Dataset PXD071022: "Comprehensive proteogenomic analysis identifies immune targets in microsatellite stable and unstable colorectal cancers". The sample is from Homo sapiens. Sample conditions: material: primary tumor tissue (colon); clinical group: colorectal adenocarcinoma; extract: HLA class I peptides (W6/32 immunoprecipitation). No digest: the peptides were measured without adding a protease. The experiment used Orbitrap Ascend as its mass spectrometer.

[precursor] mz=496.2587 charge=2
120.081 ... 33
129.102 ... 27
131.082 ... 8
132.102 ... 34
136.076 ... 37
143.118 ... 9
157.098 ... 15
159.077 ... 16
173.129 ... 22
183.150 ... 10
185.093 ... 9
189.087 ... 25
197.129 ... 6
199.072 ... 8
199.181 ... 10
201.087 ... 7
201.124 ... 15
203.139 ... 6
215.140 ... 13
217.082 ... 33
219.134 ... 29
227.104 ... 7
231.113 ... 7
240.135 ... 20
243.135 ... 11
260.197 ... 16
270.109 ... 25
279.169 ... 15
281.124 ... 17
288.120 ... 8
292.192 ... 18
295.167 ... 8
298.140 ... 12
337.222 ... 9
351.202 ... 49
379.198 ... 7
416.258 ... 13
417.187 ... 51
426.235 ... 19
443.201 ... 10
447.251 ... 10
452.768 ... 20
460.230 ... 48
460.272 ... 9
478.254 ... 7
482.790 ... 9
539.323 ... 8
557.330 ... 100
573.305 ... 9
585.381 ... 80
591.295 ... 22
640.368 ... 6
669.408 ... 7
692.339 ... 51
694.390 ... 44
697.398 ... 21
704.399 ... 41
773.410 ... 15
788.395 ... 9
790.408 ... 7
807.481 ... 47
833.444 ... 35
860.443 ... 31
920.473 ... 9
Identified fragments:
* 132.102 = y1+ +L
* 260.197 = y2+ +K
* 557.330 = y5+ +PAE
* 279.169 = y5++
* 704.399 = y6+ +F
* 833.444 = y7+ +E
* 920.473 = y8+ +S
* 159.077 = b2+ +AS
* 288.120 = b3+ +E
* 539.323 = y5-H2O+
* 270.109 = b3-H2O+
* 131.082 = a2+
* 298.140 = int. PAE
* 426.235 = int. PAEK
* 120.081 = Imm-F
Top candidate: ASEFPAEKL (prob. 99%)
Elemental formula: C45H70N10O15 | Precursor mass error: +0.6 ppm | Protein: Uncharacterized protein KIAA1755 (KIAA1755, Q5JYT7) | Position in protein: 1006-1014 | Measured neutral mass: 990.503 Da | Order not shown by the fragments: P5-E7